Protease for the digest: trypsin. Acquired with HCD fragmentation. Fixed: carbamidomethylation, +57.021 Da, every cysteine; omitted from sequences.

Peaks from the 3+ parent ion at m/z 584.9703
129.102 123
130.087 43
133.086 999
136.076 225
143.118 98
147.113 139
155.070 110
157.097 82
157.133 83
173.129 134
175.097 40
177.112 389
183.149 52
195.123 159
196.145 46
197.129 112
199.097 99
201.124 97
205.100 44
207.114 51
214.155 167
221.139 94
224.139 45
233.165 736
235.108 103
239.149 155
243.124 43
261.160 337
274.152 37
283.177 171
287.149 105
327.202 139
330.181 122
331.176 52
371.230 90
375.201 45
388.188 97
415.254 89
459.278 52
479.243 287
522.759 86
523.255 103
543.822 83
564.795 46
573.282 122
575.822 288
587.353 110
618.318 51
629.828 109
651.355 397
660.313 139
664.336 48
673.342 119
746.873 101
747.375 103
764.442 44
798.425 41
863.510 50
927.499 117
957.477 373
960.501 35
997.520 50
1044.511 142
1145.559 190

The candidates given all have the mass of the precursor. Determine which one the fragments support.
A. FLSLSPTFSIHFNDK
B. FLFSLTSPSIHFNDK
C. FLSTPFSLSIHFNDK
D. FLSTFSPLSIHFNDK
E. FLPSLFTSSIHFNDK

B = FLFSLTSPSIHFNDK. b and y ions with a match: 5 for A, 13 for B, 5 for C, 5 for D and 5 for E.

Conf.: confident, 99%
Fragment annotation: 147.113 -> y1 +K | 523.255 -> y4 +FND | 660.313 -> y5 +H | 957.477 -> y8 +PSI | 479.243 -> y8^2 | 1044.511 -> y9 +S | 522.759 -> y9^2 | 1145.559 -> y10 +T | 573.282 -> y10^2 | 629.828 -> y11^2 +L | 673.342 -> y12^2 +S | 746.873 -> y13^2 +F | 261.160 -> b2 +FL | 129.102 -> y1-H2O | 130.087 -> y1-NH3 | 664.336 -> y12-H2O^2 | 233.165 -> a2 | 747.375 -> y13^2 isotope